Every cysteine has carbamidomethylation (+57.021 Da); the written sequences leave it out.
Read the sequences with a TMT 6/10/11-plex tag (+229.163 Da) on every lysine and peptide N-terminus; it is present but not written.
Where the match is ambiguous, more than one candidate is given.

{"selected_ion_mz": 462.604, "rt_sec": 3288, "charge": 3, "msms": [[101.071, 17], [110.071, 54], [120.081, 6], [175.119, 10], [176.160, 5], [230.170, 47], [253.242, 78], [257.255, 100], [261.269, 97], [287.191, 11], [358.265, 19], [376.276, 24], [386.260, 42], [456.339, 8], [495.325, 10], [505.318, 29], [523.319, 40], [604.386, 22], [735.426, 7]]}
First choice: GVHQMVEK - 99%
PTMs: only the fixed ones
Calculated monoisotopic mass: 1384.7903 Da
Matched intensity: 51%
Measured neutral mass: 1384.790 Da
Stretches of unproven order: none
What each peak is:
- imm(H), 110.07
- intact tag, 230.17
- b2, 386.26
- b3, 523.32
- y2, 505.32
- y1, 376.28
- y3, 604.39
- a2, 358.27
- imm(Q), 101.07
- b1, 287.19
- a3, 495.33
- y4, 735.43

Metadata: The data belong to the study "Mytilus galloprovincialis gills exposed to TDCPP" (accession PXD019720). organism=Mytilus galloprovincialis. The sample: run type: fraction series; material: gills; mixed conditions: control, solvent control (acetone) and TDCPP 10 µg/L at 7 and 28 days; extract: high pH reversed-phase peptide fraction; fraction: fraction 5. The protease here was trypsin. Note that the instrument was LTQ Orbitrap Elite.